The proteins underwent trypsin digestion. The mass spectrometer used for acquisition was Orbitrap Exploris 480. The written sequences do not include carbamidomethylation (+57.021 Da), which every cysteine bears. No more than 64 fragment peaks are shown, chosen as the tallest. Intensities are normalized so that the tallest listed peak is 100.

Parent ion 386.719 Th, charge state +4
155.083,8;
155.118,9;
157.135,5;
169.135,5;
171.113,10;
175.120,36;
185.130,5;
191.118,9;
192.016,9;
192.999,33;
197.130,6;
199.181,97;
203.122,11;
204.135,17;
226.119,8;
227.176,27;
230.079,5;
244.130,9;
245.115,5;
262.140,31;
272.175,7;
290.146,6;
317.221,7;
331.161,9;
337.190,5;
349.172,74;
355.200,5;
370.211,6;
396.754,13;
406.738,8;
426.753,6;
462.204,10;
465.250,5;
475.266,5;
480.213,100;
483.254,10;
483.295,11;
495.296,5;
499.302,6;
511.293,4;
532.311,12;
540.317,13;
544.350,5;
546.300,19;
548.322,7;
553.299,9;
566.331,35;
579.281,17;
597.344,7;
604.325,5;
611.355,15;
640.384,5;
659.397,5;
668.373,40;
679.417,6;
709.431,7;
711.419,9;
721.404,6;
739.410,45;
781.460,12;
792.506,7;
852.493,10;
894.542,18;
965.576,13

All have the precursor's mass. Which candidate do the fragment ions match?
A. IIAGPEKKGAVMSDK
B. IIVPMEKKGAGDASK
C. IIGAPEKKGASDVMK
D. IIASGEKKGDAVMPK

Choose A, IIAGPEKKGAVMSDK. The b and y ions that match come to 10 for A, 1 for B, 7 for C and 1 for D.

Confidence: very strong, 99%
Identified fragments:
- 480.213: y4
- 199.181: a2
- 349.172: y3
- 262.140: y2
- 227.176: b2
- 894.542: b9
- 579.281: y5
- 611.355: internal PEKKGA
- 540.317: internal PEKKG
- 965.576: b10
- 483.295: b10^2+
- 462.204: y4-H2O
- 171.113: internal AV
- 244.130: y2-H2O
- 331.161: y3-H2O
- 226.119: internal AGP
- 155.083: internal GP
- 709.431: b7
- 290.146: y5^2+
- 157.135: internal IA-CO
- 185.130: internal IA
- 245.115: y2-NH3
- 355.200: internal PEK
- 337.190: internal PEK-H2O